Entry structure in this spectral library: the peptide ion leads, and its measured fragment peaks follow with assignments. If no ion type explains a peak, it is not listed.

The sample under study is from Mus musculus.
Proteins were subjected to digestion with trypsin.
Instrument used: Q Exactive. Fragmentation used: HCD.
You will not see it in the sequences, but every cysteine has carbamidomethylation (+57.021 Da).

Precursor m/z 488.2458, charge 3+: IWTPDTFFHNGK
110.071 : 4278 <imm. H>
120.081 : 10000 <imm. F>
129.102 : 3331 <y1-H2O>
130.086 : 1281 <y1-NH3>
147.113 : 1859 <y1>
159.091 : 7256 <imm. W>
171.113 : 2680 <int. TP-CO>
181.096 : 1163 <int. TP-H2O>
185.092 : 1437 <int. PD-CO>
187.108 : 2172 <y2-NH3>
199.109 : 1442 <int. TP>
204.134 : 1851 <y2>
213.087 : 4726 <int. PD>
272.175 : 3885 <a2>
285.134 : 1187 <int. FH>
300.170 : 3583 <b2>
314.132 : 2533 <int. TPD>
318.177 : 2807 <y3>
438.208 : 1409 <y4-NH3>
455.235 : 2915 <y4>
522.747 : 2393 <y9-H2O++>
523.244 : 2511 <y9-NH3++>
531.753 : 7167 <y9++>
582.276 : 5378 <y10++>
602.299 : 2611 <y5>
749.370 : 1806 <y6>
850.418 : 2026 <y7>
965.442 : 3063 <y8>
Assignment confidence: 0.99